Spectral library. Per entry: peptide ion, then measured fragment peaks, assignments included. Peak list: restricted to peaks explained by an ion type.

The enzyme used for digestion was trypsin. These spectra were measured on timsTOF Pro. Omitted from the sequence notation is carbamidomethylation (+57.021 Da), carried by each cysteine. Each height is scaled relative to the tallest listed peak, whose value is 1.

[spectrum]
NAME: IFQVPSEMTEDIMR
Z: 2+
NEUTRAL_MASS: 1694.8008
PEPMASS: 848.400
mz	abundance	ion
1435.640	0.03	y12
1307.581	0.12	y11
1208.516	0.82	y10
1190.502	0.01	y10-H2O
1111.462	0.08	y9
1024.433	0.03	y8
895.390	0.12	y7
801.406	0.02	b7
791.858	0.02	y13²⁺
764.356	0.07	y6
718.323	0.06	y12²⁺
709.316	0.04	y12-H2O²⁺
663.304	0.04	y5
654.294	0.06	y11²⁺
604.761	0.19	y10²⁺
585.331	0.03	b5
534.266	0.04	y4
488.280	0.46	b4
460.287	0.14	a4
419.243	0.04	y3
389.214	1.00	b3
375.196	0.05	int(FQV)
361.220	0.03	a3
276.131	0.06	int(FQ)
261.156	0.09	b2
233.160	0.04	a2
How sure: high, 99%